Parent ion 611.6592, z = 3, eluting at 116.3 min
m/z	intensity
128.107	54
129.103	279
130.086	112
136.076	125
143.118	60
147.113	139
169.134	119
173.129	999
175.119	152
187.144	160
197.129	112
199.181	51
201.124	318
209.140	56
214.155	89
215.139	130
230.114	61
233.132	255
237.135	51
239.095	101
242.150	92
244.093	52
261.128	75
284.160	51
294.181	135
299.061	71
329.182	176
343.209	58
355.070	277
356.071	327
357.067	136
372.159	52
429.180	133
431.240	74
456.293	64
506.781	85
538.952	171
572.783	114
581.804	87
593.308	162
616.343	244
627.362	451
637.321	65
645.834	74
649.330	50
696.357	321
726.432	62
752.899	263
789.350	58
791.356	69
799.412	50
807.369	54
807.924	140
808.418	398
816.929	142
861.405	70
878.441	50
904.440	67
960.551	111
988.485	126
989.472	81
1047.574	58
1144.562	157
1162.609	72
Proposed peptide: SIQLTQDSPHVPVHFK (99%)
Molecular formula: C83H129N23O24 | Monoisotopic mass: 1831.9581 Da | Precursor error: -1.3 ppm | Backbone bonds with an ion: 12 of 15 | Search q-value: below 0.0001 | Neutral mass: 1831.956 Da | Order taken from the database: S1-I2, P9-H10, P12-V13
Peak identities: 129.103 = y1-18 | 130.086 = y1-17 | 147.113 = y1 | 169.134 = internal-VP-28 | 173.129 = a2 | 187.144 = internal-LT-28 | 197.129 = internal-VP | 201.124 = b2 | 209.140 = internal-HV-28 | 214.155 = internal-IQ-28 | 215.139 = internal-LT | 230.114 = internal-TQ | 237.135 = internal-HV | 242.150 = internal-IQ | 244.093 = internal-QD | 294.181 = y2 | 329.182 = b3 | 431.240 = y3 | 581.804 = y10^2 | 627.362 = y5 | 637.321 = y11-17^2 | 645.834 = y11^2 | 696.357 = y12^2 | 726.432 = y6 | 752.899 = y13^2 | 807.924 = y14-18^2 | 808.418 = y14-17^2 | 816.929 = y14^2 | 960.551 = y8 | 1047.574 = y9 | 1162.609 = y10

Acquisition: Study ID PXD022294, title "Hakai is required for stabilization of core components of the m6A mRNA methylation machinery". Derived from Drosophila melanogaster. Experimental condition: strain: S2R+; material: cells; genotype: control knockdown (lacZ dsRNA). Proteins were proteolysed with trypsin. The peptide ions were fragmented by HCD; the mass spectrometer was Q Exactive Plus.